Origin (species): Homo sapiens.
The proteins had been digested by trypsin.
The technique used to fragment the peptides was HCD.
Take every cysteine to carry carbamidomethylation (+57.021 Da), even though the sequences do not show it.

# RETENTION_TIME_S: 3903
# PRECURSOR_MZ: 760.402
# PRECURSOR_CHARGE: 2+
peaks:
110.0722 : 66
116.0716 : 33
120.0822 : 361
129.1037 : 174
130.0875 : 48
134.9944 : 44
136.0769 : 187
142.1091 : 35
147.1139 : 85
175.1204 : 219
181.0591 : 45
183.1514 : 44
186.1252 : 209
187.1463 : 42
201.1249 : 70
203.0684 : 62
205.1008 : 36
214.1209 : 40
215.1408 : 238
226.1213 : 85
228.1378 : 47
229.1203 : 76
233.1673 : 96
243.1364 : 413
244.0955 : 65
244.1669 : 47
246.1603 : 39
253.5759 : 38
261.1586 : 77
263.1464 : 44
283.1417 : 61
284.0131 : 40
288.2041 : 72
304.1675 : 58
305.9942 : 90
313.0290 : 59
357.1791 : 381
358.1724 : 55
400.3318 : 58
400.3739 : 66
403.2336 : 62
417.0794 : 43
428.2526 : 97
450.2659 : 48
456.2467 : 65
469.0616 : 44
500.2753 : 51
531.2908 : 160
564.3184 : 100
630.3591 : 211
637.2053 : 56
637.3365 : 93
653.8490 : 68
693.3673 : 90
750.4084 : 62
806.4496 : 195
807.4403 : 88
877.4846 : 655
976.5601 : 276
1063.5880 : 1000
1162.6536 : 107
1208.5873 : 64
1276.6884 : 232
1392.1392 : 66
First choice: LENVSVALEFLER isolated at M+1
Confidence in the match: probable, 90%
Modifications: none; Monoisotopic mass: 1517.8090 Da; Intensity explained: 61%; Bonds covered: 10 of 12; Species: Homo sapiens; Neutral mass: 1518.789 Da (M+1 peak); Residues the ladder does not order: L1-E2, F10-L11
Assigned peaks: 1063.59 = y9, 877.48 = y7, 243.14 = b2, 357.18 = b3, 120.08 = F immonium, 976.56 = y8, 215.14 = a2, 1276.69 = y11, 175.12 = y1, 186.13 = int(NV-CO), 806.45 = y6, 1162.65 = y10, 564.32 = y4, 428.25 = a4, 693.37 = y5, 244.10 = int(EN), 456.25 = b4, 304.17 = y2, 214.12 = int(NV)